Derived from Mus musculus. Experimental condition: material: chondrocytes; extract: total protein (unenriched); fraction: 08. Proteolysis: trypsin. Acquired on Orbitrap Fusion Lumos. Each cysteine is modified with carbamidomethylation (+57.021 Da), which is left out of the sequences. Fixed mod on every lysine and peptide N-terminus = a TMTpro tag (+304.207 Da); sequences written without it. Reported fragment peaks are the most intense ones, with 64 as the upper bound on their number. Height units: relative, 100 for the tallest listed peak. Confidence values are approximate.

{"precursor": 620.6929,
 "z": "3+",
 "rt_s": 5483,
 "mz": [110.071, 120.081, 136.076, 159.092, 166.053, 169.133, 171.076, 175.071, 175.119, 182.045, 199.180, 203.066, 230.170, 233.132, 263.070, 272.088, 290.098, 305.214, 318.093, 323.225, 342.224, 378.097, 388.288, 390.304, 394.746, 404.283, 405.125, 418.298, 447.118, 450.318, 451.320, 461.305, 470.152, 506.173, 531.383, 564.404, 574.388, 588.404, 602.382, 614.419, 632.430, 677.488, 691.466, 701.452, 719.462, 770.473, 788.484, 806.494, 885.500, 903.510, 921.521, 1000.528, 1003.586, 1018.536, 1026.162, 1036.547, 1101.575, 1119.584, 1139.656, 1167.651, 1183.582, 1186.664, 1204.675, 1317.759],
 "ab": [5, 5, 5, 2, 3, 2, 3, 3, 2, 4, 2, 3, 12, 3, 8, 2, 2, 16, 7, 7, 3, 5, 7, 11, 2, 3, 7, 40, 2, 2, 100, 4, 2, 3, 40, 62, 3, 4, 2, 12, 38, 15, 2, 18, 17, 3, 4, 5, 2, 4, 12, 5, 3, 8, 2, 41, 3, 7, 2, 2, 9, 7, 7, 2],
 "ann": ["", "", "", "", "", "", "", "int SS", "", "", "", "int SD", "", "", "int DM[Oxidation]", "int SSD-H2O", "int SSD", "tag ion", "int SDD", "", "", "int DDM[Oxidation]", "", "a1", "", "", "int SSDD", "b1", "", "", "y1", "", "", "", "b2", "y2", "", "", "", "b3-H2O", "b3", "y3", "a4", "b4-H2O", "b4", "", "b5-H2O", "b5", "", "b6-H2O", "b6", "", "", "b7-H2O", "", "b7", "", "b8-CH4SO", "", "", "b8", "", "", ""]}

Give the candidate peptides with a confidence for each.
ILTSSDDM[Oxidation]LIK, probability 0.99

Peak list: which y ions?
y1, y2 and y3.